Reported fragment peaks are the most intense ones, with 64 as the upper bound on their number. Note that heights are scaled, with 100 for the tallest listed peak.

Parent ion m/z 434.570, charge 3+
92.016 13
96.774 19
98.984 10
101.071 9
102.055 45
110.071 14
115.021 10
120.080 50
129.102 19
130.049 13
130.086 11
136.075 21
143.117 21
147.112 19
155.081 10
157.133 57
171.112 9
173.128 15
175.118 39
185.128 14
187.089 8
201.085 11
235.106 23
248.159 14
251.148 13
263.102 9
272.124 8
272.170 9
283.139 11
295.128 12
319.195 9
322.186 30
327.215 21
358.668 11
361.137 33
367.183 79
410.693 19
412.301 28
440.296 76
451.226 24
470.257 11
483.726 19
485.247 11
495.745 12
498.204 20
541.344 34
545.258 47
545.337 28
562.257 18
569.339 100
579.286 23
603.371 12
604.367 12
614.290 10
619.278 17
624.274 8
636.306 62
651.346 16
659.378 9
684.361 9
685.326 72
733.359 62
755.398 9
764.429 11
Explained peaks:
  175.118 y1
  322.186 y2
  451.226 y3
  579.286 y4
  636.306 y5
  733.359 y6
  367.183 y6^2
  327.215 b3
  440.296 b4
  569.339 b5
  562.257 y4-NH3
  619.278 y5-NH3
  358.668 y6-NH3^2
  412.301 a4
  541.344 a5
  651.346 parent^2
  143.117 internal LG-CO
  155.081 internal PG
  171.112 internal LG
  283.139 internal PGQ
  101.071 immonium Q
  102.055 immonium E
  120.080 immonium F
Match: RLGLEPGQEFR
How sure: confident
Elemental formula: C57H92N18O17 | Theoretical neutral mass: 1300.6888 Da | Share of listed intensity explained: 53% | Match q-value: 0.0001

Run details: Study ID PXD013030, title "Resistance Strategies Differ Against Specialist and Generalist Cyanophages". Proteins extracted in 2% SDC with sonication, reduced, alkylated and digested twice with trypsin, desalted on C18 tips; label-free reverse-phase nanoLC (180 min gradient) on a Q Exactive Plus, positive mode, top-10 HCD. Recorded for this sample: organism: Synechococcus; treatment: cyanophage infection. Enzymatic digestion was performed using trypsin. Fragmentation | HCD.